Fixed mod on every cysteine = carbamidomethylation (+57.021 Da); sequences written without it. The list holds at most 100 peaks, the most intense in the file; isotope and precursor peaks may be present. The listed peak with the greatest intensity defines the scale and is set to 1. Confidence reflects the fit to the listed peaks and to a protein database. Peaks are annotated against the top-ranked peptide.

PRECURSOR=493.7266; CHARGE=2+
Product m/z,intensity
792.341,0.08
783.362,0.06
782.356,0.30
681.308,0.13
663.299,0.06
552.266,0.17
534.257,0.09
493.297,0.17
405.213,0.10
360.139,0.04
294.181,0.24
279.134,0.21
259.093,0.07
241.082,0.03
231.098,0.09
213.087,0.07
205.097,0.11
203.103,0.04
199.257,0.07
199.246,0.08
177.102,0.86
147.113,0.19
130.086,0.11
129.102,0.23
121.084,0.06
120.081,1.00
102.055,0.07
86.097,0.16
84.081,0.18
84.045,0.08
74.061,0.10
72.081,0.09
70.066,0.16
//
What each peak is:
* 147.113 = y1
* 294.181 = y2
* 552.266 = y4
* 681.308 = y5
* 782.356 = y6
* 205.097 = b2
* 129.102 = y1-H2O
* 130.086 = y1-NH3
* 405.213 = y3-H2O
* 534.257 = y4-H2O
* 663.299 = y5-H2O
* 177.102 = a2
* 203.103 = internal-TE-CO
* 213.087 = internal-TE-H2O
* 231.098 = internal-TE
* 241.082 = internal-EE-H2O
* 259.093 = internal-EE
* 360.139 = internal-TEE
* 74.061 = imm. T
* 84.045 = imm. E-H2O
* 84.081 = imm. K-NH3
* 102.055 = imm. E
* 120.081 = imm. F
* 121.084 = imm. F iso1
* 783.362 = y6 iso1
Sequence: GFTEEEFK
Confidence: secure, 99%
Modified residues: none
Molecular formula: C45H63N9O16
Calculated monoisotopic mass: 985.4393 Da
Mass error: -0.6 ppm
Share of listed intensity explained: 82%
Backbone bonds with an ion: 5 of 7
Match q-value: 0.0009
Measured neutral mass: 985.439 Da

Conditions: The sample was prepared from Rattus norvegicus. Sample conditions: method: nanoLC-MS/MS, data-dependent acquisition, label-free. Proteins were proteolysed with trypsin.